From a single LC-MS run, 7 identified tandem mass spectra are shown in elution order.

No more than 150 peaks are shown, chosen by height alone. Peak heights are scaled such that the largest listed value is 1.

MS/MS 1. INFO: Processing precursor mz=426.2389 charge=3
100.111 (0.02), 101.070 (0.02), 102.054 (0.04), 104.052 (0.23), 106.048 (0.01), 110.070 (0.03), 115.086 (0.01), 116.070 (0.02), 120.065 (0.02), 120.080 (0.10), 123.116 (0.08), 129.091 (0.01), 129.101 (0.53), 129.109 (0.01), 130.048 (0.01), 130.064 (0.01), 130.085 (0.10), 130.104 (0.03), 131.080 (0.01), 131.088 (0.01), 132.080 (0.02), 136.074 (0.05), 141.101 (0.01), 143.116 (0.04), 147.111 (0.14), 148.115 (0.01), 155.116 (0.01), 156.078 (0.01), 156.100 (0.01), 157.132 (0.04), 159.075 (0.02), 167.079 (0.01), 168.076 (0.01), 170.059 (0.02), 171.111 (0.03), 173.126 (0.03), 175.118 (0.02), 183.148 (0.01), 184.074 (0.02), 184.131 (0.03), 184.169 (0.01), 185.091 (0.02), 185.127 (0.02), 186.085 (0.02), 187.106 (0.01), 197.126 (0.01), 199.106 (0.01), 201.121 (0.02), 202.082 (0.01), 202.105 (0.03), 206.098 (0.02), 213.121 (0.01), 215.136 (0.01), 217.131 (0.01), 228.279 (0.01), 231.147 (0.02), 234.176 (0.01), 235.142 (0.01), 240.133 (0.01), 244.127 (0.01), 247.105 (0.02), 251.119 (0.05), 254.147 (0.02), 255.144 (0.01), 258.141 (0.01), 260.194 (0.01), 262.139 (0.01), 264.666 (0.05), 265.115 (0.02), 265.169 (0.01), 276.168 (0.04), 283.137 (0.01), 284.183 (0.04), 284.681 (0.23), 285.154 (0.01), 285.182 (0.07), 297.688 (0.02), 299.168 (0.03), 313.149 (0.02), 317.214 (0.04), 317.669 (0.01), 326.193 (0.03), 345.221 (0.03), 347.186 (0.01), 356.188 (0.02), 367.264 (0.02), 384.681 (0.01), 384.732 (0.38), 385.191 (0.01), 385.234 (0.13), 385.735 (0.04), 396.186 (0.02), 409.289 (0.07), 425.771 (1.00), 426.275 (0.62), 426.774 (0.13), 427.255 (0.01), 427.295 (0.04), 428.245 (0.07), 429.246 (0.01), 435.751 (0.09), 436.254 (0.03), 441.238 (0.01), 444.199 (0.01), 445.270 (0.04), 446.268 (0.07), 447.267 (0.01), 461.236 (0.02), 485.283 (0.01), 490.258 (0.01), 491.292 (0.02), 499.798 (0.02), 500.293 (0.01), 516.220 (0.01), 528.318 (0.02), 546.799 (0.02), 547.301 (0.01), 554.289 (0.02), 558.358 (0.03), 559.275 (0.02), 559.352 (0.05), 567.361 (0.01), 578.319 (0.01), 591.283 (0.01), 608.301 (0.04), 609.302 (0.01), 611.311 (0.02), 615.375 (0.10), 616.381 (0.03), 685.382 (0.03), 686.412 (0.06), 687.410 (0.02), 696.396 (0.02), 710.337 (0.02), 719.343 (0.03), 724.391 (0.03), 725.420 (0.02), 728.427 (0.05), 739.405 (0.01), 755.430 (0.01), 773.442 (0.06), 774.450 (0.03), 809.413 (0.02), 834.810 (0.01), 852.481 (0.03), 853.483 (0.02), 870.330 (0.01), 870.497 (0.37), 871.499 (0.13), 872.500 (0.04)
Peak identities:
101.070 → imm Q
104.052 → imm M
120.080 → imm F
129.101 → y(1)-H2O
130.085 → y(1)-NH3
131.088 → y(1)-NH3 isotope
147.111 → y(1)
148.115 → y(1) isotope
251.119 → a(2)
260.194 → y(2)
299.168 → GLQ internal
313.149 → PSAG internal
317.214 → y(3)
356.188 → GLQG internal
428.245 → y(4)-NH3
429.246 → y(4)-NH3 isotope
435.751 → y(9)++
436.254 → y(9)++ isotope
445.270 → y(4)
499.798 → y(10)++
554.289 → PSAGLQ internal
558.358 → y(5)
591.283 → b(5)
615.375 → y(6)
616.381 → y(6) isotope
686.412 → y(7)
687.410 → y(7) isotope
719.343 → b(7)
755.430 → y(8)-H2O
773.442 → y(8)
774.450 → y(8) isotope
852.481 → y(9)-H2O
853.483 → y(9)-H2O isotope
870.497 → y(9)
871.499 → y(9) isotope
872.500 → y(9) 2nd isotope
Proposed sequence: MFKPSAGLQGIK
Confidence: almost certain
Modifications: none
Matched intensity: 35%
Backbone bonds with an ion: 10 of 11
Precursor neutral mass: 1275.695 Da

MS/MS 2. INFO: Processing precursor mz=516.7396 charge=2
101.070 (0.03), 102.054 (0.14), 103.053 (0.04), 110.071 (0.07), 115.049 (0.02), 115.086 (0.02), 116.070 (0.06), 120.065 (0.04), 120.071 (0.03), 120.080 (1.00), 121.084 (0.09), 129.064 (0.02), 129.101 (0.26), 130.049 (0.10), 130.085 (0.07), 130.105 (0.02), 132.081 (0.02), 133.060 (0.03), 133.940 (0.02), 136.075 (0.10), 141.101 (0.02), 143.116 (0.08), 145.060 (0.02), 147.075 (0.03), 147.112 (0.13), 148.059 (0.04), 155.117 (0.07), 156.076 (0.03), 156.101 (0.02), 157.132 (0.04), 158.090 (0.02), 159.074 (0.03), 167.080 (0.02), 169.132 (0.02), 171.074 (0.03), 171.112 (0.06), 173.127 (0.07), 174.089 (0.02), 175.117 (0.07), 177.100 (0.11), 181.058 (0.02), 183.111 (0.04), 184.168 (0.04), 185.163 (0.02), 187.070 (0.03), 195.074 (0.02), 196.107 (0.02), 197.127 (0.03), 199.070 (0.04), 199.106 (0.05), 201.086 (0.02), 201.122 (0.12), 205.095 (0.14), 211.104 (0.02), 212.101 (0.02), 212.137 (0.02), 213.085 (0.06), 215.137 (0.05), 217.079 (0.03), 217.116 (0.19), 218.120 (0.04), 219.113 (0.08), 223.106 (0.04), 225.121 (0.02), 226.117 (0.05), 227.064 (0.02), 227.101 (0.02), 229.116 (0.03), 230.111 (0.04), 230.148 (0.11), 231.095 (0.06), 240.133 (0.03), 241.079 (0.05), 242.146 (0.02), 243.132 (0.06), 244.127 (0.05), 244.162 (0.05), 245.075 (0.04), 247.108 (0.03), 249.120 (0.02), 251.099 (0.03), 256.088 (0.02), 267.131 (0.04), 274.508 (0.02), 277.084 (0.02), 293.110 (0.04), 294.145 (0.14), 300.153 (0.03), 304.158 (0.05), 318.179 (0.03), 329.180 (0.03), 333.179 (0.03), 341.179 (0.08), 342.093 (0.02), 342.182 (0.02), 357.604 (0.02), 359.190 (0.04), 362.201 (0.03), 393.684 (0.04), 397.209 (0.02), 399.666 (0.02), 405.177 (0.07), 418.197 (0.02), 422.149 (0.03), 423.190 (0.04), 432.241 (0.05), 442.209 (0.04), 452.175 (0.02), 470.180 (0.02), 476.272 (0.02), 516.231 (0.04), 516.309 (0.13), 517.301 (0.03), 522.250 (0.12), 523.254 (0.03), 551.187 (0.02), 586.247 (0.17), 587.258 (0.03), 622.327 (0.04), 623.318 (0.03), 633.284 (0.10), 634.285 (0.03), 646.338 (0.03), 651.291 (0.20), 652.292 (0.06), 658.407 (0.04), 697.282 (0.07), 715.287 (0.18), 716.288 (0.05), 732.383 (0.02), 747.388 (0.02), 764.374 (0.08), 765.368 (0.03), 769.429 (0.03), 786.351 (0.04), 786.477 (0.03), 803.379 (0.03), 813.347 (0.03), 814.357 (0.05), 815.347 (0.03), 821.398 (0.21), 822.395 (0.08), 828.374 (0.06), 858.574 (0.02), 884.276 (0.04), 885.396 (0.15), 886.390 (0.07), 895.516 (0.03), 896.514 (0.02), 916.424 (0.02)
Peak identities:
102.054 → imm E
120.080 → imm F
121.084 → imm F isotope
129.101 → y(1)-H2O
130.085 → y(1)-NH3
130.105 → y(1)-H2O isotope
136.075 → imm Y
147.112 → y(1)
177.100 → a(2)
205.095 → b(2)
230.148 → y(2)-CH4SO
294.145 → y(2)
300.153 → GIE internal
318.179 → b(3)
359.190 → y(3)-CH4SO
405.177 → y(3)-H2O
422.149 → EYE internal
423.190 → y(3)
522.250 → y(4)-CH4SO
523.254 → y(4)-CH4SO isotope
586.247 → y(4)
651.291 → y(5)-CH4SO
652.292 → y(5)-CH4SO isotope
697.282 → y(5)-H2O
715.287 → y(5)
716.288 → y(5) isotope
764.374 → y(6)-CH4SO
821.398 → y(7)-CH4SO
822.395 → y(7)-CH4SO isotope
828.374 → y(6)
885.396 → y(7)
Proposed sequence: FGIEYEM[+15.9949]K
Confidence: almost certain
Modifications: oxidation on M7
Matched intensity: 47%
Backbone bonds with an ion: 7 of 7
Precursor neutral mass: 1031.465 Da

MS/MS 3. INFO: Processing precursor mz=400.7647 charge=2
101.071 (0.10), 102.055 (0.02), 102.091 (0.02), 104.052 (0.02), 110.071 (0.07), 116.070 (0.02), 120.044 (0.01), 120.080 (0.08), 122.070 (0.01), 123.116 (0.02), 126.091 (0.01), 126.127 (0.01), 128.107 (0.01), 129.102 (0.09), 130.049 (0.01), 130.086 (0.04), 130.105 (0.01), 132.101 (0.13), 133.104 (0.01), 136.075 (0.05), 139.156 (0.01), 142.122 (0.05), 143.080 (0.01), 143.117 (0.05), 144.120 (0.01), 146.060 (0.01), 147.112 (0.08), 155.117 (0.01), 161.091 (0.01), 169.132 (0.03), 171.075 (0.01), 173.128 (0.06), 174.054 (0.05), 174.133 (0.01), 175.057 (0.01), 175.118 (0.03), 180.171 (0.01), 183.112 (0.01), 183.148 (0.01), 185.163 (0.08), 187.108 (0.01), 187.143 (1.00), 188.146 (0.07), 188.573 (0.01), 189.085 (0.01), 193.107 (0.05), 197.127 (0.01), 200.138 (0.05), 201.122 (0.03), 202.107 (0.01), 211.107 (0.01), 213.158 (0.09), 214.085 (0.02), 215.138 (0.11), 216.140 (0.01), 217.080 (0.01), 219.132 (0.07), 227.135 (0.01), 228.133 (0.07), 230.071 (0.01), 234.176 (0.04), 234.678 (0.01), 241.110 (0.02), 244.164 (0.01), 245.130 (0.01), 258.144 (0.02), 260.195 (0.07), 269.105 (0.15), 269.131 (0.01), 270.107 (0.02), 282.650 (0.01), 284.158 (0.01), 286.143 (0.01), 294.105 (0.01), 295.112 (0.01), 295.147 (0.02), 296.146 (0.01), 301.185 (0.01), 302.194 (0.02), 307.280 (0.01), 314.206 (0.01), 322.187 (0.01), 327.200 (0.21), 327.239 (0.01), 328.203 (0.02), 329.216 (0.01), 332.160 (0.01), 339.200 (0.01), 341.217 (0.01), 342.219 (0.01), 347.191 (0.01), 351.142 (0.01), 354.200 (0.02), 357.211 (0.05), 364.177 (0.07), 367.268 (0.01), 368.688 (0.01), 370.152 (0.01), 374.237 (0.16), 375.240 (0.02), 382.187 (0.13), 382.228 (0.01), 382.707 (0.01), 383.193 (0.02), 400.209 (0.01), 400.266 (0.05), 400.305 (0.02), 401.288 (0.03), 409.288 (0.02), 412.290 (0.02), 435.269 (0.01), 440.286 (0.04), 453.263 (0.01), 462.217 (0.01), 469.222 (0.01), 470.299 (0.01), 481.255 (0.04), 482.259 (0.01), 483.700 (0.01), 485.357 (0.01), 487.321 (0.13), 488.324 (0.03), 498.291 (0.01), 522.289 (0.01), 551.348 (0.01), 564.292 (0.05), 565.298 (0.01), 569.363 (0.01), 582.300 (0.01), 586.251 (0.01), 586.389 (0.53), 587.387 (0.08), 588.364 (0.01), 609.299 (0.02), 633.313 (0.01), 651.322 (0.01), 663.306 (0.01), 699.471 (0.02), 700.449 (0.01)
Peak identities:
129.102 → y(1)-H2O
130.086 → y(1)-NH3
130.105 → y(1)-H2O isotope
147.112 → y(1)
185.163 → IV-CO internal
187.143 → a(2)
188.146 → a(2) isotope
197.127 → b(2)-H2O
200.138 → IN-CO internal
213.158 → IV internal
215.138 → b(2)
216.140 → b(2) isotope
228.133 → IN internal
244.164 → y(4)++
260.195 → y(2)
314.206 → b(3)
327.200 → VIN internal
328.203 → VIN internal isotope
341.217 → INL internal
357.211 → y(3)-NH3
374.237 → y(3)
375.240 → y(3) isotope
440.286 → IVIN internal
470.299 → y(4)-NH3
487.321 → y(4)
488.324 → y(4) isotope
569.363 → y(5)-NH3
586.389 → y(5)
587.387 → y(5) isotope
699.471 → y(6)
Proposed sequence: TIVINLK
Confidence: almost certain
Modifications: none
Matched intensity: 56%
Backbone bonds with an ion: 6 of 6
Precursor neutral mass: 799.515 Da

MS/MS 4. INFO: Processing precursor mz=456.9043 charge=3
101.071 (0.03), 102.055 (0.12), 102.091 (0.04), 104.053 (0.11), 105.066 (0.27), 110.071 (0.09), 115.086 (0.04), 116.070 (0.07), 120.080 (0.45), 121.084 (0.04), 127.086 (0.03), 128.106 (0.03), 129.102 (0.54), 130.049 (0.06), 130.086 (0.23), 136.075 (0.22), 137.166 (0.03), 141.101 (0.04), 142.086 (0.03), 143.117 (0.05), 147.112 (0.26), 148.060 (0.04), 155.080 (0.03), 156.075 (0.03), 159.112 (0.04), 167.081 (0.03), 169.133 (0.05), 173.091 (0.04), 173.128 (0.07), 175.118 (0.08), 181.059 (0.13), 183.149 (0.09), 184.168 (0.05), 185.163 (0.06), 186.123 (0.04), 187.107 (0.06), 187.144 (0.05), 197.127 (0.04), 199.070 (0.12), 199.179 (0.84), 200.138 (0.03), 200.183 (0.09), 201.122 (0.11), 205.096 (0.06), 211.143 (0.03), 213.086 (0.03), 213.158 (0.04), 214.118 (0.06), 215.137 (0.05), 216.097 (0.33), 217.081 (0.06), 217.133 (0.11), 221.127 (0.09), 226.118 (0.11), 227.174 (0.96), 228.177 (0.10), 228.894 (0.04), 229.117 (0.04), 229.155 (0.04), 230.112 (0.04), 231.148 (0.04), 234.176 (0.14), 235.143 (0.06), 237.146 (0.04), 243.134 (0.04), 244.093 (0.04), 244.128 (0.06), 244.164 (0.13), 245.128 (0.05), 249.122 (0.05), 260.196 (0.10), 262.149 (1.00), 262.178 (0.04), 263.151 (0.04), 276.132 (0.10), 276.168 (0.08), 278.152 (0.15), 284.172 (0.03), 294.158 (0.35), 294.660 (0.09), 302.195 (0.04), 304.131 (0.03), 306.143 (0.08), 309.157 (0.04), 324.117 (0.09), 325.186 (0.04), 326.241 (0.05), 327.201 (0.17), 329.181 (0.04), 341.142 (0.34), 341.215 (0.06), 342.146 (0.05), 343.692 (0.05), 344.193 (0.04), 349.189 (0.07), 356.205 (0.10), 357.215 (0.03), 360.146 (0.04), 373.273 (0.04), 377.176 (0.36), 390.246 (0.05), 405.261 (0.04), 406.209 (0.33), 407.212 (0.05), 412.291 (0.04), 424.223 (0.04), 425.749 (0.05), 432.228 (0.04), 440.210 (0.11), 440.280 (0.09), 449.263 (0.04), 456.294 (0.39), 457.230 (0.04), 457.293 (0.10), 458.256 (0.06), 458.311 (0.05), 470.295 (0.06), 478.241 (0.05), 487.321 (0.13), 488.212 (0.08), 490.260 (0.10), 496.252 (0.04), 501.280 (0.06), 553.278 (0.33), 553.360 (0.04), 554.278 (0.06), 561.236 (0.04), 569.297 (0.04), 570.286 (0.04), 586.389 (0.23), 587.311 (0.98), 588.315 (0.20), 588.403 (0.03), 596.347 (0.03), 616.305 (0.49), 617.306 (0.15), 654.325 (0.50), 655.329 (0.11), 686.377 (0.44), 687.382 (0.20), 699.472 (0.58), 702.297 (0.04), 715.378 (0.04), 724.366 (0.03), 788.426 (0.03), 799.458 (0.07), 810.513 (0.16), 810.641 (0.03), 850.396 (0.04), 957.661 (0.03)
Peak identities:
101.071 → imm Q
104.053 → imm M
120.080 → imm F
121.084 → imm F isotope
129.102 → y(1)-H2O
130.086 → y(1)-NH3
147.112 → y(1)
276.132 → FGA internal
276.168 → b(2)
278.152 → y(2)
306.143 → TFG internal
341.142 → PQD internal
342.146 → PQD internal isotope
349.189 → y(3)
406.209 → y(4)
407.212 → y(4) isotope
440.210 → PQDV internal
488.212 → FPQD internal
501.280 → b(4)
553.278 → y(5)
554.278 → y(5) isotope
588.315 → a(5)
616.305 → b(5)
617.306 → b(5) isotope
654.325 → y(6)
655.329 → y(6) isotope
687.382 → a(6)
715.378 → b(6)
Proposed sequence: KFPQDVTFGAMK
Confidence: almost certain
Modifications: none
Matched intensity: 28%
Backbone bonds with an ion: 9 of 11
Precursor neutral mass: 1367.691 Da
Looks chimeric with: SQLVNLLK (2+), giving b(2) 216.097, y(2) 260.196, b(3) 329.181, y(4) 487.321, y(5) 586.389, y(6) 699.472

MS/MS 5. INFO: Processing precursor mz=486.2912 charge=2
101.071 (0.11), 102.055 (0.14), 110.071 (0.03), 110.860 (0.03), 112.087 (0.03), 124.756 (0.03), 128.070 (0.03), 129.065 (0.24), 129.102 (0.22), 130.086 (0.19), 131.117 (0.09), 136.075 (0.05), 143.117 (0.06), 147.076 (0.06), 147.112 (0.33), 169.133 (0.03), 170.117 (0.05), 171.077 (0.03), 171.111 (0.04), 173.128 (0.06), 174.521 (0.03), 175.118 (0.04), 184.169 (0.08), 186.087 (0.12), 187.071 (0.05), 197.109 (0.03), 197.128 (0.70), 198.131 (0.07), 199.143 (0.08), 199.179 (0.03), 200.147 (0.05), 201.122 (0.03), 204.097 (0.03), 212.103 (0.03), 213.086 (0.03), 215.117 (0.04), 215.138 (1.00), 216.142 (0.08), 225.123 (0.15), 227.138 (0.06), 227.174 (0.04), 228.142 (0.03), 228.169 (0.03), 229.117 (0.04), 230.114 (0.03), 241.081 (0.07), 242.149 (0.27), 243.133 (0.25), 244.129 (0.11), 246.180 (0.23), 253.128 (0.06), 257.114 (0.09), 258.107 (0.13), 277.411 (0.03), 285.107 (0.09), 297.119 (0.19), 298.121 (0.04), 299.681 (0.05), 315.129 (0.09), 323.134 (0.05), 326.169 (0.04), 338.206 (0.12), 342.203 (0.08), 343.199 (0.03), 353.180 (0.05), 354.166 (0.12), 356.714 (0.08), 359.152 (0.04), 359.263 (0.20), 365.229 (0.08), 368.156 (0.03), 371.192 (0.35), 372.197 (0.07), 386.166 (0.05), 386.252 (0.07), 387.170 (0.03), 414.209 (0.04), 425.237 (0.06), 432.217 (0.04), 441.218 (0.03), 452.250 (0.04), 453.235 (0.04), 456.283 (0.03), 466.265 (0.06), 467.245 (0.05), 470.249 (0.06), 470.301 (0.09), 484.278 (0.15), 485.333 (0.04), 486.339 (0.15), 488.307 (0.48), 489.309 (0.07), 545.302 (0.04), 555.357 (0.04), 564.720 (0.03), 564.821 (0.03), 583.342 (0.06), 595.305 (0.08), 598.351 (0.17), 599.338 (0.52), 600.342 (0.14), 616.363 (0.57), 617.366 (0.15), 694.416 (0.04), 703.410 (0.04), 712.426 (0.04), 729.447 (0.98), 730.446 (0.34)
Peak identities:
101.071 → imm Q
102.055 → a(1)
129.102 → y(1)-H2O
130.086 → y(1)-NH3
147.112 → y(1)
199.179 → IL-CO internal
215.138 → a(2)
216.142 → a(2) isotope
225.123 → b(2)-H2O
227.174 → IL internal
228.169 → y(2)-H2O
230.114 → QE-CO internal
242.149 → LQ internal
243.133 → b(2)
246.180 → y(2)
258.107 → QE internal
299.681 → y(5)-H2O++
338.206 → b(3)-H2O
342.203 → ELV internal
353.180 → LQE-H2O internal
356.714 → y(6)-NH3++
359.263 → y(3)
365.229 → y(6)++
371.192 → LQE internal
372.197 → LQE internal isotope
456.283 → a(4)
466.265 → b(4)-H2O
467.245 → b(4)-NH3
484.278 → b(4)
488.307 → y(4)
489.309 → y(4) isotope
595.305 → b(5)-H2O
598.351 → y(5)-H2O
599.338 → y(5)-NH3
600.342 → y(5)-NH3 isotope
616.363 → y(5)
617.366 → y(5) isotope
712.426 → y(6)-NH3
729.447 → y(6)
730.446 → y(6) isotope
Proposed sequence: EILQELVK
Confidence: almost certain
Modifications: none
Matched intensity: 64%
Backbone bonds with an ion: 6 of 7
Precursor neutral mass: 970.568 Da

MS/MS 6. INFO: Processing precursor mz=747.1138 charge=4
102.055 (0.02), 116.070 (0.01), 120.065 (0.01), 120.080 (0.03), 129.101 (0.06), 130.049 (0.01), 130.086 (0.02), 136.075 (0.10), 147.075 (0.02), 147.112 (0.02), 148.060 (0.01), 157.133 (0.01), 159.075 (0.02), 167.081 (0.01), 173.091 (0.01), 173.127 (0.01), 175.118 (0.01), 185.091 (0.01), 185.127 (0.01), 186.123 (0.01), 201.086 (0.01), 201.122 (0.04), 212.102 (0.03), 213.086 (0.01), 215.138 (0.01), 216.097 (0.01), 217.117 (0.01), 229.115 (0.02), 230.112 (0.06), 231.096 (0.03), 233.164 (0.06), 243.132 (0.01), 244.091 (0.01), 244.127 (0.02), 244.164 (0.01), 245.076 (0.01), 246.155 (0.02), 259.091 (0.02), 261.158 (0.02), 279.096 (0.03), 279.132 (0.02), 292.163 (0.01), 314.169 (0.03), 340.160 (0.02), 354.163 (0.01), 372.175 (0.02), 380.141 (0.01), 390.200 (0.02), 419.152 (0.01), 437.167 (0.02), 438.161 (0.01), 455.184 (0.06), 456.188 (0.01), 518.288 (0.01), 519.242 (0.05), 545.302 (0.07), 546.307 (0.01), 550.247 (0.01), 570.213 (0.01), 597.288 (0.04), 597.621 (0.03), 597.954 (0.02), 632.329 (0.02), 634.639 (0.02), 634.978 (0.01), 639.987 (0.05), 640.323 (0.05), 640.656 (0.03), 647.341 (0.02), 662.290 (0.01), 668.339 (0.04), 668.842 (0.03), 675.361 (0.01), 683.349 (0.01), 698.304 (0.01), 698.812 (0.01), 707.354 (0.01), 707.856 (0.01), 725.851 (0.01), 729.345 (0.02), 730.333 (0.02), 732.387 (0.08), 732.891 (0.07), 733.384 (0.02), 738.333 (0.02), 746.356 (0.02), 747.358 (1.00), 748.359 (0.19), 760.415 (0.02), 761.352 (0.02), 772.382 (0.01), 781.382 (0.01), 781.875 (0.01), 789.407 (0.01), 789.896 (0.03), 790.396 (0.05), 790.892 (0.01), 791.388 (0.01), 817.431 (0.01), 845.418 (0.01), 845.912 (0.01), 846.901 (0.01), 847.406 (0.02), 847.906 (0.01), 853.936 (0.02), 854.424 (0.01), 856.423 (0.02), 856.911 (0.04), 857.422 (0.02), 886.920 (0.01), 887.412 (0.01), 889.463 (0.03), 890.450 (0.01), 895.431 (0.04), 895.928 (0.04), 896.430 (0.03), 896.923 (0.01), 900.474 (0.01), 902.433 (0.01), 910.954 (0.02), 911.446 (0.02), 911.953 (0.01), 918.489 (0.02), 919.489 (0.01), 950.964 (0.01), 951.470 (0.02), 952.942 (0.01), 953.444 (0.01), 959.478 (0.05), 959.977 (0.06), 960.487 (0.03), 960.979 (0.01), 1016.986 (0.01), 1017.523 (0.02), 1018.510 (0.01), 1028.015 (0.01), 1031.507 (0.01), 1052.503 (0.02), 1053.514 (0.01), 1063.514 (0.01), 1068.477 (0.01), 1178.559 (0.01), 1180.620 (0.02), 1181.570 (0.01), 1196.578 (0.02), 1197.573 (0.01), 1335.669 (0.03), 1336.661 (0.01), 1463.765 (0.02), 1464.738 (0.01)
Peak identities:
102.055 → imm E
120.080 → imm F
129.101 → y(1)-H2O
130.086 → y(1)-NH3
136.075 → imm Y
147.112 → y(1)
233.164 → a(2)
261.158 → b(2)
340.160 → PNQ internal
354.163 → IEE-H2O internal
372.175 → IEE internal
380.141 → TYD internal
390.200 → b(3)
437.167 → GTYD internal
455.184 → DPNQ internal
456.188 → DPNQ internal isotope
519.242 → b(4)
632.329 → b(5)
639.987 → y(17)+++
640.323 → y(17)+++ isotope
640.656 → y(17)+++ 2nd isotope
675.361 → y(6)
732.387 → y(13)++
732.891 → y(13)++ isotope
772.382 → b(7)-H2O
781.382 → y(14)-NH3++
789.896 → y(14)++
790.396 → b(7)
845.418 → y(15)-NH3++
853.936 → y(15)++
889.463 → y(8)
902.433 → y(16)-NH3++
910.954 → y(16)++
950.964 → y(17)-NH3++
951.470 → y(17)-NH3++ isotope
953.444 → b(8)
959.478 → y(17)++
959.977 → y(17)++ isotope
960.487 → y(17)++ 2nd isotope
1016.986 → y(18)++
1068.477 → b(9)
1180.620 → y(10)
1463.765 → y(13)
Proposed sequence: FIEEIGTYDPNQDPSVYKVDEEAAKK
Confidence: almost certain
Modifications: none
Matched intensity: 30%
Backbone bonds with an ion: 15 of 25
Precursor neutral mass: 2984.426 Da

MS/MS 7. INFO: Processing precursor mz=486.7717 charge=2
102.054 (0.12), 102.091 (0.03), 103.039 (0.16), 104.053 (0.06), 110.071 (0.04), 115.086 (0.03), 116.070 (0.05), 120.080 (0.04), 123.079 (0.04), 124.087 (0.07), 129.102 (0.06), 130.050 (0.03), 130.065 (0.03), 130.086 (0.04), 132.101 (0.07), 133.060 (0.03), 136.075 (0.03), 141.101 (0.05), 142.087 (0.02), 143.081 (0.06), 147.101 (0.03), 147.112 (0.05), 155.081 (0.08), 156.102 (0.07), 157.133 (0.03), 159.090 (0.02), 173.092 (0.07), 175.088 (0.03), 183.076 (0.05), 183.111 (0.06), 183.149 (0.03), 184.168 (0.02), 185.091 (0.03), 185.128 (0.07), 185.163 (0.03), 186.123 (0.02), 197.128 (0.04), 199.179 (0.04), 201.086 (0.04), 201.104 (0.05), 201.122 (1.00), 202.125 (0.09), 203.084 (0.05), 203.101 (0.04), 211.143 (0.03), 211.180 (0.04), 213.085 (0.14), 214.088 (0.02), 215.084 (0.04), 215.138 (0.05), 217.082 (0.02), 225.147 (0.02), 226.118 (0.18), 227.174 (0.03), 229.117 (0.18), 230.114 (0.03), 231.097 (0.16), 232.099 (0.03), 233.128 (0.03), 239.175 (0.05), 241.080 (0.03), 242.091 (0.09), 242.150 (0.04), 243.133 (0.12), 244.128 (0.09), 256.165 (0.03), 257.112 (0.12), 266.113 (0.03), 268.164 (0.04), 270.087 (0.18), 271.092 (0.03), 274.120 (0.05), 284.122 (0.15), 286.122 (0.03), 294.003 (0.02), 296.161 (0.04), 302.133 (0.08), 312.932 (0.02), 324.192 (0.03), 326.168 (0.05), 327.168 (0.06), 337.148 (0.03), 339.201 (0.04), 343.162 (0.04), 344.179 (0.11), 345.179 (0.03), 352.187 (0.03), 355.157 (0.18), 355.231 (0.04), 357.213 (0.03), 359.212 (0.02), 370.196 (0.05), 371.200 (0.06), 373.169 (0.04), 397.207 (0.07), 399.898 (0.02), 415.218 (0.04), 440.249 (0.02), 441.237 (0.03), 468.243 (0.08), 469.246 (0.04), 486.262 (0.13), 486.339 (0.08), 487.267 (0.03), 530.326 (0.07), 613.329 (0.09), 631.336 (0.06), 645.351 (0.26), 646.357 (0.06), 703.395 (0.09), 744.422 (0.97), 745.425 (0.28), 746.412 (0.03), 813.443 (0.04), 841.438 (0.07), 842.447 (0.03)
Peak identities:
102.054 → imm E
132.101 → y(1)
201.122 → a(2)
202.125 → a(2) isotope
229.117 → b(2)
243.133 → y(2)-H2O
371.200 → VDR internal
530.326 → y(4)
645.351 → y(5)
646.357 → y(5) isotope
744.422 → y(6)
745.425 → y(6) isotope
813.443 → a(7)
841.438 → b(7)
842.447 → b(7) isotope
Proposed sequence: DIVDRLEL
Confidence: highly likely
Modifications: none
Matched intensity: 39%
Backbone bonds with an ion: 4 of 7
Precursor neutral mass: 971.529 Da

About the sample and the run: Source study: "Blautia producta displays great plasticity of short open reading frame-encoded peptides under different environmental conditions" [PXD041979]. The specimen is from Blautia producta ATCC 27340 = DSM 2950. Protease for the digest: trypsin. Ion dissociation was performed by HCD.